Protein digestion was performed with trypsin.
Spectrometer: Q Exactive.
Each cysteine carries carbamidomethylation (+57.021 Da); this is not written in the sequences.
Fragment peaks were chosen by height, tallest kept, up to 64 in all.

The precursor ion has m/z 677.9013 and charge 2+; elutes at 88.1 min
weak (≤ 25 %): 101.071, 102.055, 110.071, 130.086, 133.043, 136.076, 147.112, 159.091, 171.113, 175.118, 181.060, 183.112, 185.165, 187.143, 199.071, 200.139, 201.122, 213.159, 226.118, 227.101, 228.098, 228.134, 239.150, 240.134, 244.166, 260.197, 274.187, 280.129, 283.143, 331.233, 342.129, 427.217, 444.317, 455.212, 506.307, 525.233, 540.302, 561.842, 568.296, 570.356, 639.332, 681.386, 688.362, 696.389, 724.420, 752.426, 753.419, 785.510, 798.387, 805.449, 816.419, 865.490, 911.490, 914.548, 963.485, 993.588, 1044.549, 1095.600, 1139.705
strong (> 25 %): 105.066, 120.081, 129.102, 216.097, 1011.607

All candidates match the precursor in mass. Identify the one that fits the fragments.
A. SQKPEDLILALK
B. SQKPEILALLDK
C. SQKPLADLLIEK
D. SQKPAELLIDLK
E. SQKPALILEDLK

It's A: SQKPEDLILALK.

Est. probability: 99%
Interpreted peaks: 147.112 y1 | 260.197 y2 | 331.233 y3 | 444.317 y4 | 785.510 y7 | 914.548 y8 | 1011.607 y9 | 506.307 y9^2 | 1139.705 y10 | 570.356 y10^2 | 216.097 b2 | 1095.600 b10 | 129.102 y1-18 | 130.086 y1-17 | 993.588 y9-18 | 561.842 y10-17^2 | 199.071 b2-17 | 342.129 internal-PED | 455.212 internal-PEDL | 568.296 internal-PEDLI | 101.071 imm(Q) | 102.055 imm(E)